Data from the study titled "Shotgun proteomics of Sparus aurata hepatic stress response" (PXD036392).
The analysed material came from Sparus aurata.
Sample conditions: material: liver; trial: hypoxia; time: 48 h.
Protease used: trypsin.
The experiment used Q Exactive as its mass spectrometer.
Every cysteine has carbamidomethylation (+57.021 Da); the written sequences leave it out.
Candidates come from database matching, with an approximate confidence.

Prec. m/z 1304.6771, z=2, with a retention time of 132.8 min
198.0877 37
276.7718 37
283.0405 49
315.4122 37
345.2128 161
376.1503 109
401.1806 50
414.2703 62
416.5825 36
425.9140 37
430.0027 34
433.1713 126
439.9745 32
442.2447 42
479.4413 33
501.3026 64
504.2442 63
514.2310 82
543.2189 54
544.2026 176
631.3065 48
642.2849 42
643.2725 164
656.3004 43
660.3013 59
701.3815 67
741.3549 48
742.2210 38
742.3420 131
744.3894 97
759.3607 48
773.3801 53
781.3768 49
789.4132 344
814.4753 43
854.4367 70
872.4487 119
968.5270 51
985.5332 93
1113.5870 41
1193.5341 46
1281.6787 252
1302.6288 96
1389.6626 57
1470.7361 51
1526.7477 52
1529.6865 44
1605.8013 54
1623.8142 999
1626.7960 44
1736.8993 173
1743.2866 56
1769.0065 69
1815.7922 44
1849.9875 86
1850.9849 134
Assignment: QGPYDVVLLPGGMPGAQNLAESPAVK - strong, 90%
Mods: none
Calculated monoisotopic mass: 2607.3367 Da
Matched intensity: 60%
Protein: protein deglycase (PARK7, A0A671VZE2)
Precursor neutral mass: 2607.340 Da
Order not fixed by the main ion series: Q1-V6, P10-M13, P14-L19, A20-E21, P23-K26
Annotation: 376.1503 int(PYD) | 414.2703 y4 | 433.1713 int(GPYD) | 501.3026 y5 | 543.2189 b5-H2O | 544.2026 b5-NH3 | 642.2849 b6-H2O | 643.2725 b6-NH3 | 660.3013 b6 | 701.3815 y7 | 741.3549 b7-H2O | 742.3420 b7-NH3 | 759.3607 b7 | 854.4367 b8-H2O | 872.4487 b8 | 985.5332 b9 | 1281.6787 y13 | 1605.8013 y17-H2O | 1623.8142 y17 | 1736.8993 y18 | 1849.9875 y19 | 1850.9849 y19 isotope
Probably mixed in: TLTLTDFLAEDSPGGGSSAPPSYPTK, 2+, precursor 1305.13. Ions: 345.2128 y3 | 789.4132 y7 | 1302.6288 y14 | 1389.6626 y15